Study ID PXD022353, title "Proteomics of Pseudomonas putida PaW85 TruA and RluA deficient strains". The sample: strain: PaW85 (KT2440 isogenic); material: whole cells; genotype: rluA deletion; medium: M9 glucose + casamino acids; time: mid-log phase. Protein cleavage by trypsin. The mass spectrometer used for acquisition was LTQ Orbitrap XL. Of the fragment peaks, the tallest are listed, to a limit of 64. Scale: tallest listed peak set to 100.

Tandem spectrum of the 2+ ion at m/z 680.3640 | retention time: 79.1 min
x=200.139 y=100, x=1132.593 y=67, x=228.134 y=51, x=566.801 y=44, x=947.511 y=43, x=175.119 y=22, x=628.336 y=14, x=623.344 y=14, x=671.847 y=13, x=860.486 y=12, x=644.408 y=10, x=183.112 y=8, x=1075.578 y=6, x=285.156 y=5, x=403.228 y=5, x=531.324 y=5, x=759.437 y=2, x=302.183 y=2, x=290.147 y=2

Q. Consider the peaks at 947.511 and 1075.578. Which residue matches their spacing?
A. Observed 128.067, residue mass 128.059, matched to glutamine (Q).

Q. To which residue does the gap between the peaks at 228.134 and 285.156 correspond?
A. The gap equals 57.022 and corresponds to glycine (G), which has a residue mass of 57.021.

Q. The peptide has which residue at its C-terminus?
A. That is arginine (R).

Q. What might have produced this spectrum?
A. NLGQSTDLKIDR (confidence 0.99)

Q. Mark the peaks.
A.
| m/z | ion |
|---|---|
| 175.12 | y1 |
| 200.14 | a2 |
| 228.13 | b2 |
| 285.16 | b3 |
| 290.15 | y2 |
| 403.23 | y3 |
| 531.32 | y4 |
| 566.80 | y10^2 |
| 623.34 | y11^2 |
| 644.41 | y5 |
| 671.85 | parent-17^2 |
| 759.44 | y6 |
| 860.49 | y7 |
| 947.51 | y8 |
| 1075.58 | y9 |
| 1132.59 | y10 |

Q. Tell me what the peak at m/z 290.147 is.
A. The annotation at m/z 290.147 is y2, which stands for the last 2 residues (DR), charge 1+.

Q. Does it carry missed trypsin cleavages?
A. 1; cleavage was missed after K9.

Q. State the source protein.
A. Amino-acid ABC transporter-binding protein YhdW (yhdW, Q88NB5), residues 313 to 324.

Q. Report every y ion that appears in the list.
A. y1, y2, y3, y4, y5, y6, y7, y8, y9, y10 and y11.